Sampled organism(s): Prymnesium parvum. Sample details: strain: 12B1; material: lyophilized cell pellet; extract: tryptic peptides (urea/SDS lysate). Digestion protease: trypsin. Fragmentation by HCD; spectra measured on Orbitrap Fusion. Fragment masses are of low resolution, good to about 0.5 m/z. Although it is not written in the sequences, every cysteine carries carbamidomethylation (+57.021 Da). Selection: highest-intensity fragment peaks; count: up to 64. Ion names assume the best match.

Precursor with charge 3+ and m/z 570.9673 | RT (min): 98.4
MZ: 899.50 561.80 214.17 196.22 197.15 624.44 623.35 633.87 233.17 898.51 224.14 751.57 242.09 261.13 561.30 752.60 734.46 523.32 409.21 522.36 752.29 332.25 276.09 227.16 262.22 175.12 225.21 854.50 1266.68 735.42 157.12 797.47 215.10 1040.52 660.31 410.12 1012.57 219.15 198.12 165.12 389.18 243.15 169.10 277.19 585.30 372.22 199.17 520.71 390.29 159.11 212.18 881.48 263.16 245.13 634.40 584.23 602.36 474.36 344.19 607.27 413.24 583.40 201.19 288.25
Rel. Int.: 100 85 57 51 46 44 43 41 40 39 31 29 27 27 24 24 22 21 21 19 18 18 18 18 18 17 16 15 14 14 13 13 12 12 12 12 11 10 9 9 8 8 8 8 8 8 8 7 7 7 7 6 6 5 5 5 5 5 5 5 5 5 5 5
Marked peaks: y11^2 = 633.87; a2 = 233.17; b2 = 261.13; y5 = 561.30; b3 = 332.25; y1 = 175.12; y8 = 854.50; y11 = 1266.68; y1-H2O = 157.12; y7 = 797.47; y9 = 1040.52; y6 = 660.31; y10^2 = 585.30; y9^2 = 520.71; imm. W = 159.11; y4 = 474.36
Candidates, best first:
#1 LFALPEWGHVSEVAR: 99%
Mods: none | Molecular formula: C80H119N21O21 | Calculated monoisotopic mass: 1709.8889 Da | Error: -5.2 ppm | Cleavages seen: 11 of 14 | From protein: Calmodulin (AB1Y20_021882, A0AB34JEC8) | Order not shown by the fragments: L1-F2, E12-A14